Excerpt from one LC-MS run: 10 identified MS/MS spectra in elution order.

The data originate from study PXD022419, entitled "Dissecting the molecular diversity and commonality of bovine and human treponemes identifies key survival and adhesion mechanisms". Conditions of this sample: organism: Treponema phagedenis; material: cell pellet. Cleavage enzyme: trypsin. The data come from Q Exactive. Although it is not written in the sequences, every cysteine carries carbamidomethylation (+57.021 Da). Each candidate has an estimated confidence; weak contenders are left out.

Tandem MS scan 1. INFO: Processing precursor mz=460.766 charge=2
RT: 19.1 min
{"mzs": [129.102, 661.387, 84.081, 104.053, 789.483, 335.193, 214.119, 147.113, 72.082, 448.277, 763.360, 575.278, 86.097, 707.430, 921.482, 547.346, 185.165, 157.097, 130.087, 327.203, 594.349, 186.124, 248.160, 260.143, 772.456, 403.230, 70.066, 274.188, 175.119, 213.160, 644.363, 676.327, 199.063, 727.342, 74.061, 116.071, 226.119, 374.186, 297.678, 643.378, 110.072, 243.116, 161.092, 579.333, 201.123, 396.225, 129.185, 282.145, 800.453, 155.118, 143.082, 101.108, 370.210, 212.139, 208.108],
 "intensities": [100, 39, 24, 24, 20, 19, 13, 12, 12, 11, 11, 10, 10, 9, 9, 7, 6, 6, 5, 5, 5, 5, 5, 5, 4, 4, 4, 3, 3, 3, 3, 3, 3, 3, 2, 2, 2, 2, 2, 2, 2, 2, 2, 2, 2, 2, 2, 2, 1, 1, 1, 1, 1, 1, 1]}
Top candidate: MKNVISTK, confident, 99%
Explained intensity: 78%
Marked peaks: y1-H2O (129.102); y6 (661.387); immonium K-NH3 (84.081); immonium M (104.053); y7 (789.483); y3 (335.193); internal NV (214.119); y1 (147.113); immonium V (72.082); y4 (448.277); immonium L/I (86.097); y5 (547.346); internal VI-CO (185.165); y1-NH3 (130.087); internal NVI (327.203); internal NV-CO (186.124); y2 (248.160); b2 (260.143); y7-NH3 (772.456); internal VI (213.160); y6-NH3 (644.363); immonium T (74.061); b3 (374.186); y6-H2O (643.378); b2-NH3 (243.116); internal IS (201.123); immonium K (101.108)
Probably co-isolated: GVSTGDEVR, charge 2, m/z 460.23; its peaks: b2 (157.097); y1 (175.119); y2 (274.188); y3 (403.230); y5 (575.278); y6 (676.327); y7 (763.360)

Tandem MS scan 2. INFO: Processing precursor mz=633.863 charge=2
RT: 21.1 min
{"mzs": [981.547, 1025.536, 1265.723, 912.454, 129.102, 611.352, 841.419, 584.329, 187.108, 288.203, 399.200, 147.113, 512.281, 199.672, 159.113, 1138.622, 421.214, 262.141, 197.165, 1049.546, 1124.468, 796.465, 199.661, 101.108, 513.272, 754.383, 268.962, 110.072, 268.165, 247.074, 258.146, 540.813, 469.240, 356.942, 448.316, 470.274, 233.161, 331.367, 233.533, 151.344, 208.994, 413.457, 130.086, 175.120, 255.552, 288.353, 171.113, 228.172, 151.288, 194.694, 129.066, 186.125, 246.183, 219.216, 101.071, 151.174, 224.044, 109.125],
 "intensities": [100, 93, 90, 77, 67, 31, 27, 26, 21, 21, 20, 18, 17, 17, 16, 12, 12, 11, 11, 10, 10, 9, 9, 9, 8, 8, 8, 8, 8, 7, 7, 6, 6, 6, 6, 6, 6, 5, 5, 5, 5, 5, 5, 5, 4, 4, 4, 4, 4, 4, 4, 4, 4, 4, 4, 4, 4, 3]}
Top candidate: KIIASHEAEIR, confident, 99%
Explained intensity: 31%
Marked peaks: y9 (1025.536); y8 (912.454); y7 (841.419); y2 (288.203); y10 (1138.622); y7++ (421.214); a1 (101.108); y9++ (513.272); y6 (754.383); immonium H (110.072); y4-H2O (470.274); y1 (175.120)

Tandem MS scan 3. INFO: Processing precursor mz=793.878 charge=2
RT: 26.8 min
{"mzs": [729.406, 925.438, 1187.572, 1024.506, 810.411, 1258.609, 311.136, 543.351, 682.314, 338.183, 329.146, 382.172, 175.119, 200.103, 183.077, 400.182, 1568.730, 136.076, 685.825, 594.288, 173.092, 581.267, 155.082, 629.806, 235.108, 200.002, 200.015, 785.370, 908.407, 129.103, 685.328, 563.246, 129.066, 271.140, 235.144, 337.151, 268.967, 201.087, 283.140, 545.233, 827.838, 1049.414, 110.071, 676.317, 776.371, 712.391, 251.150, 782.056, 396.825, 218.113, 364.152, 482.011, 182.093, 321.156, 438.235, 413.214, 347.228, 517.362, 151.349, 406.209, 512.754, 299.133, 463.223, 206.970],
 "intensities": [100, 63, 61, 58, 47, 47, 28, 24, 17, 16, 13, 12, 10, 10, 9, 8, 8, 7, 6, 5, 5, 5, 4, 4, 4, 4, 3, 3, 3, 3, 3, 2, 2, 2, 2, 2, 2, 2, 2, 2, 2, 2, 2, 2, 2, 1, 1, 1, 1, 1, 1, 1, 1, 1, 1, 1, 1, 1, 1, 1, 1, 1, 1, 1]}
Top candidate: EAQAYVDKTNEYR, confident, 99%
Explained intensity: 70%
Marked peaks: y7 (925.438); y9 (1187.572); y8 (1024.506); y6 (810.411); y10 (1258.609); b3-H2O (311.136); y5 (682.314); y2 (338.183); b3 (329.146); b4-H2O (382.172); y1 (175.119); internal AQ (200.103); b2-H2O (183.077); b4 (400.182); immonium Y (136.076); y9++ (594.288); a2 (173.092); y4 (581.267); y10++ (629.806); internal AY (235.108); p-NH3++ (785.370); y7-NH3 (908.407); y11-NH3++ (685.328); b5 (563.246); internal AQA (271.140); b2 (201.087); b5-H2O (545.233); y2-NH3 (321.156); y8++ (512.754); y7++ (463.223)

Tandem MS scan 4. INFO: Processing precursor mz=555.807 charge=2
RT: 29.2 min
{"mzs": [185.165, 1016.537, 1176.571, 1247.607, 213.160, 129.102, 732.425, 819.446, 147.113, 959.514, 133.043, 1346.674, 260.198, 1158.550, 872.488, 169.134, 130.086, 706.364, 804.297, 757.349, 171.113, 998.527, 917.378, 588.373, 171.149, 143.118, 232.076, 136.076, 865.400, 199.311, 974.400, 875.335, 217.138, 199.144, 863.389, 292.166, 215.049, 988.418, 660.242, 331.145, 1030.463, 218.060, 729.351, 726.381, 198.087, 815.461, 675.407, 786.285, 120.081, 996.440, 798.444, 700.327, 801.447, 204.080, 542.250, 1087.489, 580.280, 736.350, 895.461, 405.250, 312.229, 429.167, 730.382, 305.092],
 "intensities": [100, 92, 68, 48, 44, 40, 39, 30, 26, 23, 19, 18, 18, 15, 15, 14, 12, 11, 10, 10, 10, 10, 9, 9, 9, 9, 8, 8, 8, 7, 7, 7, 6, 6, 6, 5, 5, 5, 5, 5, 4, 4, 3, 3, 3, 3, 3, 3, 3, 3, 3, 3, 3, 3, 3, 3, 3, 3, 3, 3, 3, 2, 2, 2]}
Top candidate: YKITEDTIK, probable, 90%
Explained intensity: 18%
Marked peaks: y1-H2O (129.102); y7 (819.446); y1 (147.113); y2 (260.198); y1-NH3 (130.086); y6 (706.364); immonium Y (136.076); b2 (292.166); b3 (405.250)

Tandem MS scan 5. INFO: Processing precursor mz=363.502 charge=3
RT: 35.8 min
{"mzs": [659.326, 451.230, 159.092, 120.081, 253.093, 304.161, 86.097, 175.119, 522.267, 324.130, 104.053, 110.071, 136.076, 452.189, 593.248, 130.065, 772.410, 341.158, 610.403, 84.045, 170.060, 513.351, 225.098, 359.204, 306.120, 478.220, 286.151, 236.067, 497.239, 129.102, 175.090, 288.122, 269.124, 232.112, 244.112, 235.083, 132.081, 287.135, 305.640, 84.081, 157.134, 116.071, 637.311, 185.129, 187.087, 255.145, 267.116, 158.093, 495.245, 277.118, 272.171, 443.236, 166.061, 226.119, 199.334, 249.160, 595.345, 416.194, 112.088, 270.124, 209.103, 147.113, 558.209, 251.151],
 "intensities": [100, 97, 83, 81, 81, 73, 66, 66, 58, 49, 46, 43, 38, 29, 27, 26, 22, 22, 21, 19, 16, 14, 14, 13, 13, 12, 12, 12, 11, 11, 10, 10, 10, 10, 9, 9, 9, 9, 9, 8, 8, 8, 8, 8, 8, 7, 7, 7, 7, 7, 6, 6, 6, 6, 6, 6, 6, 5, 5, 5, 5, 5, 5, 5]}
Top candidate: DHAQWFER, confident, 99%
Explained intensity: 50%
Marked peaks: y3 (451.230); immonium W (159.092); immonium F (120.081); b2 (253.093); y2 (304.161); y1 (175.119); b3 (324.130); immonium H (110.071); b4 (452.189); immonium E-H2O (84.045); a2 (225.098); b3-H2O (306.120); y2-H2O (286.151); b2-H2O (235.083); y2-NH3 (287.135); y4 (637.311); y1-NH3 (158.093); internal FE (277.118); y3++ (226.119); immonium R-NH3 (112.088); internal HA (209.103)
Probably co-isolated: MALIHYSPR, charge 3, m/z 363.20; its peaks: y2 (272.171); y3 (359.204); y4 (522.267); y5 (659.326); y6 (772.410)

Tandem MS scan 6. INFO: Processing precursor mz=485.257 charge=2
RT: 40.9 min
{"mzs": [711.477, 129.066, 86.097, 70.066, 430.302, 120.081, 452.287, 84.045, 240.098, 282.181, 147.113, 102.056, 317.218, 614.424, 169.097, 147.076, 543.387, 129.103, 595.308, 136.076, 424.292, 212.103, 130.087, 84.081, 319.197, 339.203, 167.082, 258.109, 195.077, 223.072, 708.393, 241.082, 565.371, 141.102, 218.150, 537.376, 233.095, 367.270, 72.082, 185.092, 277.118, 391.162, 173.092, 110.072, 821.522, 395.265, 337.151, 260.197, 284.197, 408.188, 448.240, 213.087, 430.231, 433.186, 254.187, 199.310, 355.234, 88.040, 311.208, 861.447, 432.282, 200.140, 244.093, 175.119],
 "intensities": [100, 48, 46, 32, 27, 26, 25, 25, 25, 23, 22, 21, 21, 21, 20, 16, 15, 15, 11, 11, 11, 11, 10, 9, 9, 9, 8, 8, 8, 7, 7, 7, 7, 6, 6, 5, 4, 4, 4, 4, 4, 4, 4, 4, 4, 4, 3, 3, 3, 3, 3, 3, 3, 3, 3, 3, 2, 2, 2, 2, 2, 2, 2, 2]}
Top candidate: FNEFITAK, confident, 99%
Explained intensity: 27%
Marked peaks: immonium L/I (86.097); immonium F (120.081); immonium E-H2O (84.045); y1 (147.113); immonium E (102.056); y1-H2O (129.103); y1-NH3 (130.087); immonium K-NH3 (84.081); y3 (319.197); y6 (708.393); y2 (218.150); b3 (391.162); y4 (432.282); y2-H2O (200.140)
Probably co-isolated: EQPAIIGIK, charge 2, m/z 484.79; its peaks: b2 (258.109); y2 (260.197); y3 (317.218); y4 (430.302); y5 (543.387); y6 (614.424); y7 (711.477)

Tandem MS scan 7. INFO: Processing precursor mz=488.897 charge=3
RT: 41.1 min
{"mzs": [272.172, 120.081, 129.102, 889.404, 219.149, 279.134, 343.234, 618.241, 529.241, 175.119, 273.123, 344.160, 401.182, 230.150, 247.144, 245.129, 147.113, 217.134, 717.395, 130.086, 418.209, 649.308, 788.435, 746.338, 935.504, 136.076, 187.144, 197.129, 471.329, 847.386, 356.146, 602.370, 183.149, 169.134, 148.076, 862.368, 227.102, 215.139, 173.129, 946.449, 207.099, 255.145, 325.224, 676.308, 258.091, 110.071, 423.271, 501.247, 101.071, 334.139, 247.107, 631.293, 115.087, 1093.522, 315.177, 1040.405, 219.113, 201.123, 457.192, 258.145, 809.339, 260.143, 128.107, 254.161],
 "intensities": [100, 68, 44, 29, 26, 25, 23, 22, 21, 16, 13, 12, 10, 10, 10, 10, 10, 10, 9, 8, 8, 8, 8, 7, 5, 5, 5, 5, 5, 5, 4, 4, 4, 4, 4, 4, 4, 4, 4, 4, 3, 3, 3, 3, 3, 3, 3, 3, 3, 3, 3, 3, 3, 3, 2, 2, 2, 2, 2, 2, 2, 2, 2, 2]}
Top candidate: ITIPCACGGTMQR, probable, 90%
Explained intensity: 8%
Marked peaks: y1 (175.119); y6 (649.308); a2 (187.144); b2-H2O (197.129); y8-H2O (862.368); b2 (215.139); immonium Q (101.071); y6-H2O (631.293); y9 (1040.405); y7 (809.339)

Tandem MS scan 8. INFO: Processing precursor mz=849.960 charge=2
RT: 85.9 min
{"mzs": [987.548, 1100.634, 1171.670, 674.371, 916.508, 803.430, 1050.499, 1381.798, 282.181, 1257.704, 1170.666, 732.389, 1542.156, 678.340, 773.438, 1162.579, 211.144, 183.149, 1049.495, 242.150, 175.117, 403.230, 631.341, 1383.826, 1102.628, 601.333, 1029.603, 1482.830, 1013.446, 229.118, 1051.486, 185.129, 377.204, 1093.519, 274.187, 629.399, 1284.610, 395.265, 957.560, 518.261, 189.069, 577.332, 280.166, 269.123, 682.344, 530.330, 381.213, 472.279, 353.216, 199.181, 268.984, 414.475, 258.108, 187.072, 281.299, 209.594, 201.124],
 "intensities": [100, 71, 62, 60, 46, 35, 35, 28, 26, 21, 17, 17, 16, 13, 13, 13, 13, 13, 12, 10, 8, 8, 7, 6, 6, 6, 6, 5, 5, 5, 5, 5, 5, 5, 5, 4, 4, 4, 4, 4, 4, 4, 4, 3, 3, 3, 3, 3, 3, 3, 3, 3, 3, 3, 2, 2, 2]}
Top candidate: GMEPLAIALATIDEVR, confident, 99%
Explained intensity: 60%
Marked peaks: y9 (987.548); y10 (1100.634); y11 (1171.670); y8 (916.508); y7 (803.430); y13 (1381.798); internal PLA (282.181); y6 (732.389); internal PL (211.144); internal PL-CO (183.149); y1 (175.117); y3 (403.230); y5 (631.341); internal ID (229.118); internal LA (185.129); y2 (274.187); internal PLAI (395.265); y4 (518.261); b2 (189.069); y11-H2O++ (577.332); internal ID-CO (201.124)

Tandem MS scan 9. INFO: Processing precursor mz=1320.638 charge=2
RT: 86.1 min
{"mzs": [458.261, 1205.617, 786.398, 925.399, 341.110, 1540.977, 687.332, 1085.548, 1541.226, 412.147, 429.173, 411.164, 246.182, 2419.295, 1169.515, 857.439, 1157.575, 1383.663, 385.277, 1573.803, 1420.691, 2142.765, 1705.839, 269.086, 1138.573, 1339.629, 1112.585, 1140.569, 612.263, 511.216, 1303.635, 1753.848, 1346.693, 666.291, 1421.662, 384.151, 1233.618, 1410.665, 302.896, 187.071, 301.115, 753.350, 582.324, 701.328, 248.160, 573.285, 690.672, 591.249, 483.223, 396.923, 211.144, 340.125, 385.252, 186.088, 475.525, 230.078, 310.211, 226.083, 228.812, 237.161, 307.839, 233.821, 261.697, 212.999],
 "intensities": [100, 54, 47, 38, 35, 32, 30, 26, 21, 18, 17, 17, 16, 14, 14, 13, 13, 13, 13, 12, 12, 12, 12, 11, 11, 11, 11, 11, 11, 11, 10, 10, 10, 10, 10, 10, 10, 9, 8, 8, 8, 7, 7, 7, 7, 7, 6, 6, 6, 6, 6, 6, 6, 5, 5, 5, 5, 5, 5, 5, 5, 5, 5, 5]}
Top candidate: QNDAVTSGYMLDLFDLAVNDPDVK, probable, 90%
Explained intensity: 44%
Marked peaks: y4 (458.261); y7 (786.398); b3-NH3 (341.110); y6 (687.332); y10 (1085.548); b4-NH3 (412.147); b4 (429.173); b4-H2O (411.164); y2 (246.182); y8 (857.439); y14 (1573.803); b6-NH3 (612.263); b5-NH3 (511.216); internal DA (187.071); internal NDA (301.115); y5 (573.285); b3-H2O (340.125); internal ND (230.078); b2-NH3 (226.083)

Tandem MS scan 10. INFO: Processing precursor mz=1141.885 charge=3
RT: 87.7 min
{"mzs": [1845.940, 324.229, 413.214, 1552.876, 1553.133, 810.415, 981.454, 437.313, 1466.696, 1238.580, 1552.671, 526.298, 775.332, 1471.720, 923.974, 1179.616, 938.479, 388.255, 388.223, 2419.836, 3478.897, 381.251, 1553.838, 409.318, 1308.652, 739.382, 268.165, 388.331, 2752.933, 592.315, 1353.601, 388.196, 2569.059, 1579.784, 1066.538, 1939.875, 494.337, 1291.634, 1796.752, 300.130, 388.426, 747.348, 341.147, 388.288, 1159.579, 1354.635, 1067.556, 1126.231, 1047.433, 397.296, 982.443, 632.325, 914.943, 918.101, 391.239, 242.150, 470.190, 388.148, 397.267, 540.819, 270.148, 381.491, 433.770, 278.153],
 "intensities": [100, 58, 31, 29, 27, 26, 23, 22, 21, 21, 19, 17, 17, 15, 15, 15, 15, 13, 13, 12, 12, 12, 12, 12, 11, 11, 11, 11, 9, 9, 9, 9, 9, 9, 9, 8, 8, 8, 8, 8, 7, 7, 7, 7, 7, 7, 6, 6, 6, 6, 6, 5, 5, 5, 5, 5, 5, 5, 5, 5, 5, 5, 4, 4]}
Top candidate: NANIIILDEASAAADPENEYEIQQAFSNLMK picked at isotope +1, probable, 90%
Explained intensity: 25%
Marked peaks: b4 (413.214); y7 (810.415); b5 (526.298); y12 (1471.720); y10 (1179.616); y8 (938.479); y11 (1308.652); y6 (739.382); y5 (592.315); b16 (1579.784); y9 (1066.538); y11-NH3 (1291.634); b3 (300.130); internal PEN (341.147); b10 (1067.556); y3 (391.239); internal PENE (470.190); y2 (278.153)